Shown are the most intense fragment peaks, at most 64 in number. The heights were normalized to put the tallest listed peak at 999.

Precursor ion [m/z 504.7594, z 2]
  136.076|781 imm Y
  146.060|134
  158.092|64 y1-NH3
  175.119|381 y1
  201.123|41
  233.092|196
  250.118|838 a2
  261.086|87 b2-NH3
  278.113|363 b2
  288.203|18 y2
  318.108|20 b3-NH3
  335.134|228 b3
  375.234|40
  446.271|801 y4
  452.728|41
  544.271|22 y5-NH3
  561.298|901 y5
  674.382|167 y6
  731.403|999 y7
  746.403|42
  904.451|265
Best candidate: NYGIN(deam)SALR
P(correct): 0.99
Mods: deamidation on N5 | Formula: C43H69N13O15 | Theoretical neutral mass: 1007.5036 Da | Precursor error: +0.6 ppm | Matched intensity: 88% | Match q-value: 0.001 | Observed mass: 1007.504 Da | Residues whose order the peaks leave open: N1-Y2, S6-A7

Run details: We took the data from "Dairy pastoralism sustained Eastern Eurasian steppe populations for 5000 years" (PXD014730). Experimental condition: organism: Homo sapiens (ancient); material: dental calculus; extract: demineralized, SP3 protein extraction. Enzymatic digestion was performed using trypsin. The mass spectrometer used for acquisition was Q Exactive.